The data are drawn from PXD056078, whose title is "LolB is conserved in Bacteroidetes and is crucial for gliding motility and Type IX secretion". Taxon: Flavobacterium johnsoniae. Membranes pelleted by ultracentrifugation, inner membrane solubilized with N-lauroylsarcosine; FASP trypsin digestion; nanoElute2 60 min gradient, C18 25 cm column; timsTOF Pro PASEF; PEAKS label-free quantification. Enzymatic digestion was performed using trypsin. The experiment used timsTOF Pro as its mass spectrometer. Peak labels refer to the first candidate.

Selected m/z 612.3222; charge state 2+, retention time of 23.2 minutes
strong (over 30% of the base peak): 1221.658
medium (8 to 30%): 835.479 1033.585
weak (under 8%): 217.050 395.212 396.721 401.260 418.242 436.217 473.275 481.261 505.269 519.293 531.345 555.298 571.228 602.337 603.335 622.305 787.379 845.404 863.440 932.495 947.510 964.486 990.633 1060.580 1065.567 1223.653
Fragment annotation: 622.31: b(5); 932.50: y(8); 1060.58: y(9); 1223.65: precursor
Candidate sequences:
#1 YKAQMNDIIK	0.90
Modifications: none
Formula: C54H90N14O16S
Calculated monoisotopic mass: 1222.6380 Da
Share of listed intensity explained: 8%
Taxon: Flavobacterium johnsoniae
Observed mass: 1222.630 Da
Order not fixed by the main ion series: A3-M5, N6-K10